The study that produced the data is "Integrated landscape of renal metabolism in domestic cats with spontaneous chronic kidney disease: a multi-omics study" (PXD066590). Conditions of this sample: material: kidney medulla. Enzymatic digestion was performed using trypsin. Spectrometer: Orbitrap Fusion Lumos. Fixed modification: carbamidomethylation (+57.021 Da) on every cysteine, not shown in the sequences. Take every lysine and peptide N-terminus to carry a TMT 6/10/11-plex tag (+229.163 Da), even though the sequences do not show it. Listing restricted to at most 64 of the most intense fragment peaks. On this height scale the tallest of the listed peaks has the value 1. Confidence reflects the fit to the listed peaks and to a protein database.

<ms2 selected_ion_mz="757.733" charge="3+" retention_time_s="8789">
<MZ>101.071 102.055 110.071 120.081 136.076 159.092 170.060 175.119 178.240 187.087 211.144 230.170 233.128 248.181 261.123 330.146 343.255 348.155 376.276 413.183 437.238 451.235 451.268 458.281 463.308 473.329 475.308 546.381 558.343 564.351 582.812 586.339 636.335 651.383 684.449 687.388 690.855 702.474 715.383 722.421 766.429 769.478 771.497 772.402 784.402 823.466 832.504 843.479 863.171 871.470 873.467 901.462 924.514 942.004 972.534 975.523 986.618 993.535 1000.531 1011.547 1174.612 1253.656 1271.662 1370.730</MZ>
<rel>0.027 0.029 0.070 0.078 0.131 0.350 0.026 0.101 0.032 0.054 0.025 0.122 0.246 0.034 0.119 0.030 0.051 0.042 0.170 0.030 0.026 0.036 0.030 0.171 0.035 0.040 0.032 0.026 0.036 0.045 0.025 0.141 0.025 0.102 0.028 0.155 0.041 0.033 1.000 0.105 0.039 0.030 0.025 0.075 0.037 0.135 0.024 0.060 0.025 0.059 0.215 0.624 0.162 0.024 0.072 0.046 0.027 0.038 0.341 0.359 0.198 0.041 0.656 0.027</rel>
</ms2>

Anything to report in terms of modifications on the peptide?
No modification to report.

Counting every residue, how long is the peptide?
Peptide length = 17 residues.

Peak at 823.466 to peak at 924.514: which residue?
The residue matching the gap of 101.048 is threonine (T), residue mass 101.048.

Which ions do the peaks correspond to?
| m/z | ion |
|---|---|
| 175.119 | y1 +R |
| 451.268 | y3 +YI |
| 564.351 | y4 +L |
| 651.383 | y5 +S |
| 722.421 | y6 +A |
| 823.466 | y7 +T |
| 924.514 | y8 +T |
| 1011.547 | y9 +S |
| 1174.612 | y10 +Y |
| 1271.662 | y11 +P |
| 636.335 | y11++ |
| 1370.730 | y12 +V |
| 343.255 | b1 +L |
| 458.281 | b2 +D |
| 586.339 | b3 +Q |
| 715.383 | b4 +E |
| 901.462 | b5 +W |
| 1000.531 | b6 +V |
| 993.535 | y9-H2O |
| 1253.656 | y11-H2O |
| 558.343 | a3 |
| 687.388 | a4 |
| 873.467 | a5 |
| 972.534 | a6 |
| 233.128 | internal-PY-CO |
| 261.123 | internal-PY |
| 330.146 | internal-PYS-H2O |
| 348.155 | internal-PYS |
| 101.071 | Q immonium |
| 102.055 | E immonium |
| 136.076 | Y immonium |
| 159.092 | W immonium |
| 230.170 | tag ion |

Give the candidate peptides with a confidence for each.
1. LDQEWVPYSTTASLYIR 0.99

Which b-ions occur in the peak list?
b1, b2, b3, b4, b5 and b6.